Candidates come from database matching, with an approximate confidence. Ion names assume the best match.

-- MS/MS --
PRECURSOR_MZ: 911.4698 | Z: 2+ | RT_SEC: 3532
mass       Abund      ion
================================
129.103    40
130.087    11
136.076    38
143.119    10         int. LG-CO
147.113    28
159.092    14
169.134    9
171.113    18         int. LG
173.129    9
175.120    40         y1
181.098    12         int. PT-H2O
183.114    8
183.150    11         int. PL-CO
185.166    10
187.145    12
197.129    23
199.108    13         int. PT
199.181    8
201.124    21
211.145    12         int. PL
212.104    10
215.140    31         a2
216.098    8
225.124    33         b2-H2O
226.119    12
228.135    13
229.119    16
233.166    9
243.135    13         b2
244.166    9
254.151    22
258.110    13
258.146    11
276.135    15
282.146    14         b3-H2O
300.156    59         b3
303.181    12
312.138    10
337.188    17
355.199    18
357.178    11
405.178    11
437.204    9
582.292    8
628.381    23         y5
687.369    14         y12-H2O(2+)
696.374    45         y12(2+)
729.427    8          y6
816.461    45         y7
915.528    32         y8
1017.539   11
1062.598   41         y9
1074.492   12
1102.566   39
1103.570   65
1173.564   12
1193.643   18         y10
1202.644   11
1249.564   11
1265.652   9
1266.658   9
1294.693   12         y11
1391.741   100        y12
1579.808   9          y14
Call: ELGMPTMFVSTPLKDR
Certainty: 99%
Modifications: none
Theoretical neutral mass: 1820.9165 Da
Precursor mass error: +4.7 ppm
Share of listed intensity explained: 49%
Cleavages seen: 11 of 15
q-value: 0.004
Residues whose order the peaks leave open: E1-L2, P12-D15

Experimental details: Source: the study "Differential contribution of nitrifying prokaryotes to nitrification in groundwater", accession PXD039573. Sample conditions: material: groundwater filter biomass (0.2 µm); setting: karstic carbonate rock aquifer groundwater; extract: phenol-chloroform protein extract, in-gel tryptic digest. The protease used was trypsin. Mass spectrometer: Q Exactive HF. Fragmentation method: HCD.